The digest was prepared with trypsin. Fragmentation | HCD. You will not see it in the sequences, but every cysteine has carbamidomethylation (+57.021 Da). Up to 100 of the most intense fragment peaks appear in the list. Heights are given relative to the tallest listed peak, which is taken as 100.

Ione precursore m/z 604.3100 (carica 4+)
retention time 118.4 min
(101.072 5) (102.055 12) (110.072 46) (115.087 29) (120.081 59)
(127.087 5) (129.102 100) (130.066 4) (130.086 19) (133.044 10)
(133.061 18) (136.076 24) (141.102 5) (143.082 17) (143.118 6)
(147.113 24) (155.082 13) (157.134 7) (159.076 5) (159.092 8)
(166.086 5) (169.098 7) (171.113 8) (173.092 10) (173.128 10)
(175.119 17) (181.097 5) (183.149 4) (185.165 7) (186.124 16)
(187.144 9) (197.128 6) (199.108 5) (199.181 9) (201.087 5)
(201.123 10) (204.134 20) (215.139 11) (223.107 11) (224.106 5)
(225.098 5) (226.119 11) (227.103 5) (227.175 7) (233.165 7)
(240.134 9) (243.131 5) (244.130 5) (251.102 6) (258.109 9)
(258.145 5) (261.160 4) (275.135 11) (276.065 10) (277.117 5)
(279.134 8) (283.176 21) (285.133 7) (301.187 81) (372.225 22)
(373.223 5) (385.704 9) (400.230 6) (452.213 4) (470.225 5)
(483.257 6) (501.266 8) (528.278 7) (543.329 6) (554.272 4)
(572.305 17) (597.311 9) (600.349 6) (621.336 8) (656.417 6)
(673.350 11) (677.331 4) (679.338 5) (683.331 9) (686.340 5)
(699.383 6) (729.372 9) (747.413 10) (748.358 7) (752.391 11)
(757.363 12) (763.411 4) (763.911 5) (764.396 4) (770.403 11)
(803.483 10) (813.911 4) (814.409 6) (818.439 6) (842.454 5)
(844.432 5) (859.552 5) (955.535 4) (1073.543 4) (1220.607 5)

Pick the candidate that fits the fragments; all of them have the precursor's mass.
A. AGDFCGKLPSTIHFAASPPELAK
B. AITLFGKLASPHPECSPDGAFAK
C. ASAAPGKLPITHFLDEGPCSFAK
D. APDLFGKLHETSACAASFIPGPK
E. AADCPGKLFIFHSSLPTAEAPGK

Answer: E
Matched b and y ions: 1 for A, 1 for B, 2 for C, 5 for D and 14 for E.

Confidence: 0.99
Peak identities:
102.055 imm(E)
110.072 imm(H)
115.087 a2
120.081 imm(F)
129.102 y1-18
130.086 y1-17
133.044 imm(C(cam))
143.082 b2
147.113 y1
186.124 y2-18
204.134 y2
226.119 internal APG
258.109 b3
283.176 y3-18
301.187 y3
372.225 y4
385.704 y8(2+)
470.225 internal PTAEA
483.257 y5-18
501.266 y5
543.329 internal PGKLF
572.305 y6
656.417 internal PGKLFI
673.350 y7
679.338 b12(2+)
752.391 y8-18
757.363 b14-18(2+)
770.403 y8
813.911 b15-18(2+)
814.409 b15-17(2+)
1073.543 b10
1220.607 b11